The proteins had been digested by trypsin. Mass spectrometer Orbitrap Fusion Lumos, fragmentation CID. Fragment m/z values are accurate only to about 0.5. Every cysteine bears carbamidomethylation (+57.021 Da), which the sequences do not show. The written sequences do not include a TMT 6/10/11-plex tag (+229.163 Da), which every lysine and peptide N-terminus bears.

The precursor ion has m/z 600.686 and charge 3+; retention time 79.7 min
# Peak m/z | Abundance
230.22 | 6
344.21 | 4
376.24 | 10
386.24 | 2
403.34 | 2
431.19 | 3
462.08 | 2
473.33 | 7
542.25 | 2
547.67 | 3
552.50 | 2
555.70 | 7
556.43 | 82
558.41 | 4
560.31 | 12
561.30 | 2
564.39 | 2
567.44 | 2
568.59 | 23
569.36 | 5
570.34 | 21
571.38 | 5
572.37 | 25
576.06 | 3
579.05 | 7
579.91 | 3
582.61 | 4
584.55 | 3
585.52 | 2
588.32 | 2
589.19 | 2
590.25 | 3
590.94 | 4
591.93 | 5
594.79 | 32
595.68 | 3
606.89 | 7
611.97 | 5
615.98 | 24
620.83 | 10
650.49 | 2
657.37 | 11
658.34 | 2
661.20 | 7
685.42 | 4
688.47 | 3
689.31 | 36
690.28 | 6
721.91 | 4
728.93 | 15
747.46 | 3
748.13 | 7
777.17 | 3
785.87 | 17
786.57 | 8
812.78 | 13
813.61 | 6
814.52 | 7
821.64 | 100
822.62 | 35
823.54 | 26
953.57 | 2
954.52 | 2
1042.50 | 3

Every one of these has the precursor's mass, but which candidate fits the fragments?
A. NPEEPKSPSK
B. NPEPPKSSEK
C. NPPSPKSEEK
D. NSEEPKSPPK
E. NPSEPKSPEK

The answer is D. Matching b and y ions: 7 for A, 8 for B, 5 for C, 15 for D and 7 for E.

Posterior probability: 0.99
Assignments:
  376.24 y_1
  473.33 y_2
  570.34 y_3
  657.37 y_4
  556.43 y_6++
  620.83 y_7++
  685.42 y_8++
  728.93 y_9++
  344.21 b_1
  431.19 b_2
  560.31 b_3
  689.31 b_4
  572.37 b_6++
  615.98 b_7++
  542.25 b_3-H2O
  594.79 p-H2O+++
  561.30 b_3 iso1
  571.38 y_3 iso1
  658.34 y_4 iso1
  690.28 b_4 iso1